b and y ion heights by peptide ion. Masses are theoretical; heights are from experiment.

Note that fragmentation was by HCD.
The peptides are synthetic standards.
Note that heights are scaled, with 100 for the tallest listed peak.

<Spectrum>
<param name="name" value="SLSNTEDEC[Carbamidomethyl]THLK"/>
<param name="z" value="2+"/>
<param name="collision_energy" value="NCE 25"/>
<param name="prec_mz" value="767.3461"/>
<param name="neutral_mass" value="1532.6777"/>
<peaks>
<Peak mz="147.113" intensity="8.0" ann="y(1)"/>
<Peak mz="201.123" intensity="24.0" ann="b(2)"/>
<Peak mz="260.197" intensity="9.0" ann="y(2)"/>
<Peak mz="288.155" intensity="8.0" ann="b(3)"/>
<Peak mz="397.256" intensity="7.0" ann="y(3)"/>
<Peak mz="402.198" intensity="4.0" ann="b(4)"/>
<Peak mz="498.303" intensity="6.0" ann="y(4)"/>
<Peak mz="503.246" intensity="8.0" ann="b(5)"/>
<Peak mz="566.751" intensity="7.0" ann="y(9)(2+)"/>
<Peak mz="623.772" intensity="20.0" ann="y(10)(2+)"/>
<Peak mz="632.289" intensity="3.0" ann="b(6)"/>
<Peak mz="658.334" intensity="7.0" ann="y(5)"/>
<Peak mz="667.288" intensity="100.0" ann="y(11)(2+)"/>
<Peak mz="694.293" intensity="1.0" ann="b(12)(2+)"/>
<Peak mz="723.830" intensity="8.0" ann="y(12)(2+)"/>
<Peak mz="747.316" intensity="3.0" ann="b(7)"/>
<Peak mz="787.377" intensity="14.0" ann="y(6)"/>
<Peak mz="876.358" intensity="2.0" ann="b(8)"/>
<Peak mz="902.404" intensity="27.0" ann="y(7)"/>
<Peak mz="1031.446" intensity="31.0" ann="y(8)"/>
<Peak mz="1132.494" intensity="22.0" ann="y(9)"/>
<Peak mz="1246.537" intensity="12.0" ann="y(10)"/>
<Peak mz="1274.495" intensity="5.0" ann="b(11)"/>
<Peak mz="1333.569" intensity="25.0" ann="y(11)"/>
<Peak mz="1387.579" intensity="5.0" ann="b(12)"/>
</peaks>
</Spectrum>

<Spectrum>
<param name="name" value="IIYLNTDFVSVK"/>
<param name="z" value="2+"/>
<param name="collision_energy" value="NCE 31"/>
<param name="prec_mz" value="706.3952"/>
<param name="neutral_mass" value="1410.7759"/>
<peaks>
<Peak mz="147.113" intensity="10.0" ann="y(1)"/>
<Peak mz="227.175" intensity="96.0" ann="b(2)"/>
<Peak mz="246.181" intensity="4.0" ann="y(2)"/>
<Peak mz="333.213" intensity="25.0" ann="y(3)"/>
<Peak mz="390.239" intensity="39.0" ann="b(3)"/>
<Peak mz="432.282" intensity="12.0" ann="y(4)"/>
<Peak mz="503.323" intensity="2.0" ann="b(4)"/>
<Peak mz="579.350" intensity="19.0" ann="y(5)"/>
<Peak mz="593.311" intensity="4.0" ann="y(10)(2+)"/>
<Peak mz="694.377" intensity="13.0" ann="y(6)"/>
<Peak mz="795.425" intensity="24.0" ann="y(7)"/>
<Peak mz="909.468" intensity="82.0" ann="y(8)"/>
<Peak mz="1022.552" intensity="48.0" ann="y(9)"/>
<Peak mz="1185.615" intensity="100.0" ann="y(10)"/>
<Peak mz="1298.699" intensity="5.0" ann="y(11)"/>
</peaks>
</Spectrum>

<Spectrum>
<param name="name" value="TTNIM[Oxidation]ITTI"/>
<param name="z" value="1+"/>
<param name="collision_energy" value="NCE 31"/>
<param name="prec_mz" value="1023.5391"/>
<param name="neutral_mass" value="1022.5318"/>
<peaks>
<Peak mz="203.103" intensity="22.0" ann="b(2)"/>
<Peak mz="317.146" intensity="72.0" ann="b(3)"/>
<Peak mz="430.230" intensity="89.0" ann="b(4)"/>
<Peak mz="577.265" intensity="100.0" ann="b(5)"/>
<Peak mz="594.317" intensity="8.0" ann="y(5)"/>
<Peak mz="690.349" intensity="39.0" ann="b(6)"/>
<Peak mz="791.397" intensity="12.0" ann="b(7)"/>
</peaks>
</Spectrum>

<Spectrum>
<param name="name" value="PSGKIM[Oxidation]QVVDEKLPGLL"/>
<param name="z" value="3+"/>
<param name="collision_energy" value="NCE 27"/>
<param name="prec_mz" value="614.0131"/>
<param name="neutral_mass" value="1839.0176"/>
<peaks>
<Peak mz="132.102" intensity="50.6" ann="y(1)"/>
<Peak mz="185.092" intensity="13.9" ann="b(2)"/>
<Peak mz="242.150" intensity="1.3" ann="b(5)(2+)"/>
<Peak mz="245.186" intensity="21.5" ann="y(2)"/>
<Peak mz="302.207" intensity="2.5" ann="y(3)"/>
<Peak mz="315.668" intensity="1.3" ann="b(6)(2+)"/>
<Peak mz="370.208" intensity="8.9" ann="b(4)"/>
<Peak mz="379.697" intensity="17.7" ann="b(7)(2+)"/>
<Peak mz="399.260" intensity="100.0" ann="y(4)"/>
<Peak mz="429.231" intensity="87.4" ann="b(8)(2+)"/>
<Peak mz="478.765" intensity="26.6" ann="b(9)(2+)"/>
<Peak mz="483.293" intensity="11.4" ann="b(5)"/>
<Peak mz="492.292" intensity="5.1" ann="y(9)(2+)"/>
<Peak mz="512.344" intensity="11.4" ann="y(5)"/>
<Peak mz="536.279" intensity="17.7" ann="b(10)(2+)"/>
<Peak mz="600.800" intensity="6.3" ann="b(11)(2+)"/>
<Peak mz="630.328" intensity="6.3" ann="b(6)"/>
<Peak mz="640.439" intensity="6.3" ann="y(6)"/>
<Peak mz="664.848" intensity="15.2" ann="b(12)(2+)"/>
<Peak mz="721.390" intensity="38.0" ann="b(13)(2+)"/>
<Peak mz="758.387" intensity="8.9" ann="b(7)"/>
<Peak mz="769.482" intensity="12.7" ann="y(7)"/>
<Peak mz="798.427" intensity="22.8" ann="b(15)(2+)"/>
<Peak mz="828.474" intensity="12.7" ann="y(15)(2+)"/>
<Peak mz="854.969" intensity="32.9" ann="b(16)(2+)"/>
<Peak mz="857.455" intensity="11.4" ann="b(8)"/>
<Peak mz="871.990" intensity="39.2" ann="y(16)(2+)"/>
<Peak mz="884.509" intensity="38.0" ann="y(8)"/>
<Peak mz="956.523" intensity="5.1" ann="b(9)"/>
<Peak mz="983.577" intensity="34.2" ann="y(9)"/>
<Peak mz="1071.550" intensity="3.8" ann="b(10)"/>
<Peak mz="1082.646" intensity="3.8" ann="y(10)"/>
<Peak mz="1200.593" intensity="2.5" ann="b(11)"/>
</peaks>
</Spectrum>

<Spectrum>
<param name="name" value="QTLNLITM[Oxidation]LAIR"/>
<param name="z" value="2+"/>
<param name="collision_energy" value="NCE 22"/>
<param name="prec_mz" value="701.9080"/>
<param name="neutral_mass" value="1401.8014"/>
<peaks>
<Peak mz="175.119" intensity="26.0" ann="y(1)"/>
<Peak mz="230.114" intensity="24.0" ann="b(2)"/>
<Peak mz="288.203" intensity="21.0" ann="y(2)"/>
<Peak mz="343.198" intensity="12.0" ann="b(3)"/>
<Peak mz="359.240" intensity="16.0" ann="y(3)"/>
<Peak mz="457.241" intensity="11.0" ann="b(4)"/>
<Peak mz="472.324" intensity="12.0" ann="y(4)"/>
<Peak mz="530.813" intensity="6.0" ann="y(9)(2+)"/>
<Peak mz="570.325" intensity="18.0" ann="b(5)"/>
<Peak mz="587.355" intensity="6.0" ann="y(10)(2+)"/>
<Peak mz="619.360" intensity="15.0" ann="y(5)"/>
<Peak mz="637.879" intensity="1.0" ann="y(11)(2+)"/>
<Peak mz="683.409" intensity="13.0" ann="b(6)"/>
<Peak mz="720.407" intensity="100.0" ann="y(6)"/>
<Peak mz="784.456" intensity="2.0" ann="b(7)"/>
<Peak mz="833.491" intensity="75.0" ann="y(7)"/>
<Peak mz="931.492" intensity="2.0" ann="b(8)"/>
<Peak mz="946.575" intensity="20.0" ann="y(8)"/>
<Peak mz="1044.576" intensity="2.0" ann="b(9)"/>
<Peak mz="1060.618" intensity="28.0" ann="y(9)"/>
<Peak mz="1115.613" intensity="7.0" ann="b(10)"/>
<Peak mz="1173.702" intensity="21.0" ann="y(10)"/>
<Peak mz="1228.697" intensity="6.0" ann="b(11)"/>
<Peak mz="1274.750" intensity="2.0" ann="y(11)"/>
</peaks>
</Spectrum>

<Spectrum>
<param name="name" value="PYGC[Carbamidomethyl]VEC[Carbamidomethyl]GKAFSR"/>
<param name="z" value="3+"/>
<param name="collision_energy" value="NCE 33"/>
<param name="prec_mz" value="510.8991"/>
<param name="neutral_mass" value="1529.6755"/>
<peaks>
<Peak mz="175.119" intensity="6.0" ann="y(1)"/>
<Peak mz="261.123" intensity="11.0" ann="b(2)"/>
<Peak mz="262.151" intensity="7.0" ann="y(2)"/>
<Peak mz="318.145" intensity="4.0" ann="b(3)"/>
<Peak mz="333.190" intensity="2.0" ann="y(6)(2+)"/>
<Peak mz="409.219" intensity="13.0" ann="y(3)"/>
<Peak mz="413.205" intensity="13.0" ann="y(7)(2+)"/>
<Peak mz="477.727" intensity="8.0" ann="y(8)(2+)"/>
<Peak mz="478.175" intensity="6.0" ann="b(4)"/>
<Peak mz="480.257" intensity="33.0" ann="y(4)"/>
<Peak mz="527.261" intensity="14.0" ann="y(9)(2+)"/>
<Peak mz="577.244" intensity="6.0" ann="b(5)"/>
<Peak mz="607.276" intensity="21.0" ann="y(10)(2+)"/>
<Peak mz="608.352" intensity="7.0" ann="y(5)"/>
<Peak mz="635.787" intensity="100.0" ann="y(11)(2+)"/>
<Peak mz="665.373" intensity="27.0" ann="y(6)"/>
<Peak mz="706.286" intensity="4.0" ann="b(6)"/>
<Peak mz="717.319" intensity="69.0" ann="y(12)(2+)"/>
<Peak mz="825.404" intensity="36.0" ann="y(7)"/>
<Peak mz="954.446" intensity="44.0" ann="y(8)"/>
<Peak mz="1053.515" intensity="17.0" ann="y(9)"/>
</peaks>
</Spectrum>

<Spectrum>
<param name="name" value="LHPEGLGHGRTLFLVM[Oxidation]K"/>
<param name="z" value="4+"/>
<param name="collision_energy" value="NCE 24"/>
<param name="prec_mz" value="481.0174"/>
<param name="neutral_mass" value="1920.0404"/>
<peaks>
<Peak mz="147.113" intensity="1.4" ann="y(1)"/>
<Peak mz="251.150" intensity="28.6" ann="b(2)"/>
<Peak mz="482.275" intensity="1.4" ann="y(13)(3+)"/>
<Peak mz="540.815" intensity="1.4" ann="y(9)(2+)"/>
<Peak mz="557.640" intensity="100.0" ann="y(15)(3+)"/>
<Peak mz="603.326" intensity="1.4" ann="y(16)(3+)"/>
<Peak mz="637.856" intensity="2.9" ann="y(11)(2+)"/>
<Peak mz="722.908" intensity="5.7" ann="y(13)(2+)"/>
<Peak mz="787.430" intensity="2.9" ann="y(14)(2+)"/>
</peaks>
</Spectrum>

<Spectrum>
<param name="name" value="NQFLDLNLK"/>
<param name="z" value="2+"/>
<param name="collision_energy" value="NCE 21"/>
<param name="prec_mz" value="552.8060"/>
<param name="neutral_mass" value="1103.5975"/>
<peaks>
<Peak mz="147.113" intensity="4.0" ann="y(1)"/>
<Peak mz="243.109" intensity="70.0" ann="b(2)"/>
<Peak mz="260.197" intensity="1.0" ann="y(2)"/>
<Peak mz="358.221" intensity="1.0" ann="y(6)(2+)"/>
<Peak mz="374.240" intensity="6.0" ann="y(3)"/>
<Peak mz="390.177" intensity="19.0" ann="b(3)"/>
<Peak mz="495.785" intensity="8.0" ann="y(8)(2+)"/>
<Peak mz="503.261" intensity="4.0" ann="b(4)"/>
<Peak mz="602.351" intensity="20.0" ann="y(5)"/>
<Peak mz="618.288" intensity="2.0" ann="b(5)"/>
<Peak mz="715.435" intensity="37.0" ann="y(6)"/>
<Peak mz="862.503" intensity="100.0" ann="y(7)"/>
</peaks>
</Spectrum>

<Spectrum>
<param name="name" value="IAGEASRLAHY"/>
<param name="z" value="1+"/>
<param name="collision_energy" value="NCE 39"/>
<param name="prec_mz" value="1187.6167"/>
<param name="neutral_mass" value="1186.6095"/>
<peaks>
<Peak mz="185.128" intensity="21.0" ann="b(2)"/>
<Peak mz="242.150" intensity="20.0" ann="b(3)"/>
<Peak mz="319.140" intensity="100.0" ann="y(2)"/>
<Peak mz="371.193" intensity="25.0" ann="b(4)"/>
<Peak mz="390.177" intensity="25.0" ann="y(3)"/>
<Peak mz="442.230" intensity="12.0" ann="b(5)"/>
<Peak mz="503.261" intensity="12.0" ann="y(4)"/>
<Peak mz="529.262" intensity="4.0" ann="b(6)"/>
<Peak mz="659.362" intensity="6.0" ann="y(5)"/>
<Peak mz="685.363" intensity="51.0" ann="b(7)"/>
<Peak mz="746.394" intensity="5.0" ann="y(6)"/>
<Peak mz="798.447" intensity="8.0" ann="b(8)"/>
<Peak mz="817.432" intensity="17.0" ann="y(7)"/>
<Peak mz="869.484" intensity="10.0" ann="b(9)"/>
<Peak mz="1003.496" intensity="2.0" ann="y(9)"/>
<Peak mz="1006.543" intensity="14.0" ann="b(10)"/>
<Peak mz="1074.533" intensity="3.0" ann="y(10)"/>
</peaks>
</Spectrum>

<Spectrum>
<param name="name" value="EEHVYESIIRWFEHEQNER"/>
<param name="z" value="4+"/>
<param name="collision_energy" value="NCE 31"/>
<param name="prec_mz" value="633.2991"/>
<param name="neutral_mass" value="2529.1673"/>
<peaks>
<Peak mz="175.119" intensity="15.0" ann="y(1)"/>
<Peak mz="259.092" intensity="2.0" ann="b(2)"/>
<Peak mz="304.162" intensity="2.0" ann="y(2)"/>
<Peak mz="396.151" intensity="38.0" ann="b(3)"/>
<Peak mz="406.686" intensity="21.0" ann="y(6)(2+)"/>
<Peak mz="418.204" intensity="12.0" ann="y(3)"/>
<Peak mz="495.220" intensity="14.0" ann="b(4)"/>
<Peak mz="546.263" intensity="40.0" ann="y(4)"/>
<Peak mz="581.957" intensity="24.0" ann="y(13)(3+)"/>
<Peak mz="619.297" intensity="15.0" ann="b(14)(3+)"/>
<Peak mz="637.781" intensity="2.0" ann="y(9)(2+)"/>
<Peak mz="658.283" intensity="2.0" ann="b(5)"/>
<Peak mz="662.311" intensity="6.0" ann="b(15)(3+)"/>
<Peak mz="675.306" intensity="49.0" ann="y(5)"/>
<Peak mz="679.326" intensity="100.0" ann="y(15)(3+)"/>
<Peak mz="712.348" intensity="43.0" ann="y(16)(3+)"/>
<Peak mz="758.035" intensity="25.0" ann="y(17)(3+)"/>
<Peak mz="772.374" intensity="18.0" ann="y(11)(2+)"/>
<Peak mz="795.391" intensity="7.0" ann="b(12)(2+)"/>
<Peak mz="812.365" intensity="10.0" ann="y(6)"/>
<Peak mz="828.916" intensity="8.0" ann="y(12)(2+)"/>
<Peak mz="859.912" intensity="13.0" ann="b(13)(2+)"/>
<Peak mz="872.432" intensity="34.0" ann="y(13)(2+)"/>
<Peak mz="928.442" intensity="3.0" ann="b(14)(2+)"/>
<Peak mz="936.953" intensity="25.0" ann="y(14)(2+)"/>
<Peak mz="941.407" intensity="2.0" ann="y(7)"/>
<Peak mz="1018.485" intensity="19.0" ann="y(15)(2+)"/>
<Peak mz="1068.019" intensity="3.0" ann="y(16)(2+)"/>
</peaks>
</Spectrum>

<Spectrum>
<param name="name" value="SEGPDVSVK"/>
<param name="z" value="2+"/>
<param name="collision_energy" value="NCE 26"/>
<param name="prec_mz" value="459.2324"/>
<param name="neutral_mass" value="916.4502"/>
<peaks>
<Peak mz="147.113" intensity="3.0" ann="y(1)"/>
<Peak mz="217.082" intensity="37.0" ann="b(2)"/>
<Peak mz="246.181" intensity="2.0" ann="y(2)"/>
<Peak mz="274.103" intensity="5.0" ann="b(3)"/>
<Peak mz="322.684" intensity="7.0" ann="y(6)(2+)"/>
<Peak mz="333.213" intensity="9.0" ann="y(3)"/>
<Peak mz="351.195" intensity="10.0" ann="y(7)(2+)"/>
<Peak mz="432.282" intensity="6.0" ann="y(4)"/>
<Peak mz="547.309" intensity="4.0" ann="y(5)"/>
<Peak mz="644.361" intensity="13.0" ann="y(6)"/>
<Peak mz="701.383" intensity="100.0" ann="y(7)"/>
<Peak mz="830.425" intensity="2.0" ann="y(8)"/>
</peaks>
</Spectrum>

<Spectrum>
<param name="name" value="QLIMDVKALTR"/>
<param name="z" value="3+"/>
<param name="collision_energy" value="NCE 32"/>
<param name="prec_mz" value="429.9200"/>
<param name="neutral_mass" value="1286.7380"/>
<peaks>
<Peak mz="175.119" intensity="11.0" ann="y(1)"/>
<Peak mz="242.150" intensity="4.0" ann="b(2)"/>
<Peak mz="276.167" intensity="8.0" ann="y(2)"/>
<Peak mz="294.695" intensity="22.0" ann="y(5)(2+)"/>
<Peak mz="344.229" intensity="29.0" ann="y(6)(2+)"/>
<Peak mz="355.234" intensity="2.0" ann="b(3)"/>
<Peak mz="389.251" intensity="20.0" ann="y(3)"/>
<Peak mz="401.743" intensity="17.0" ann="y(7)(2+)"/>
<Peak mz="460.288" intensity="100.0" ann="y(4)"/>
<Peak mz="467.263" intensity="45.0" ann="y(8)(2+)"/>
<Peak mz="523.805" intensity="13.0" ann="y(9)(2+)"/>
<Peak mz="588.383" intensity="37.0" ann="y(5)"/>
<Peak mz="687.451" intensity="12.0" ann="y(6)"/>
<Peak mz="802.478" intensity="20.0" ann="y(7)"/>
<Peak mz="933.519" intensity="7.0" ann="y(8)"/>
</peaks>
</Spectrum>

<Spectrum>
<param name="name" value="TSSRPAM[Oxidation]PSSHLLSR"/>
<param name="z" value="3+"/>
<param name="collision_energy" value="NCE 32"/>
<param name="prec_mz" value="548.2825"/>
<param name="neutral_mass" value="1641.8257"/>
<peaks>
<Peak mz="175.119" intensity="44.7" ann="y(1)"/>
<Peak mz="189.087" intensity="34.2" ann="b(2)"/>
<Peak mz="262.151" intensity="21.1" ann="y(2)"/>
<Peak mz="300.659" intensity="18.4" ann="b(6)(2+)"/>
<Peak mz="313.193" intensity="55.3" ann="y(5)(2+)"/>
<Peak mz="356.709" intensity="7.9" ann="y(6)(2+)"/>
<Peak mz="374.176" intensity="36.8" ann="b(7)(2+)"/>
<Peak mz="375.235" intensity="68.4" ann="y(3)"/>
<Peak mz="432.220" intensity="10.5" ann="b(4)"/>
<Peak mz="448.751" intensity="63.1" ann="y(8)(2+)"/>
<Peak mz="488.319" intensity="100.0" ann="y(4)"/>
<Peak mz="522.269" intensity="7.9" ann="y(9)(2+)"/>
<Peak mz="578.264" intensity="18.4" ann="b(11)(2+)"/>
<Peak mz="600.310" intensity="50.0" ann="b(6)"/>
<Peak mz="606.314" intensity="18.4" ann="y(11)(2+)"/>
<Peak mz="625.378" intensity="55.3" ann="y(5)"/>
<Peak mz="684.364" intensity="10.5" ann="y(12)(2+)"/>
<Peak mz="712.410" intensity="81.6" ann="y(6)"/>
<Peak mz="727.880" intensity="36.8" ann="y(13)(2+)"/>
<Peak mz="747.345" intensity="92.1" ann="b(7)"/>
<Peak mz="771.396" intensity="44.7" ann="y(14)(2+)"/>
<Peak mz="799.442" intensity="34.2" ann="y(7)"/>
<Peak mz="896.495" intensity="100.0" ann="y(8)"/>
<Peak mz="931.430" intensity="7.9" ann="b(9)"/>
<Peak mz="1018.462" intensity="10.5" ann="b(10)"/>
</peaks>
</Spectrum>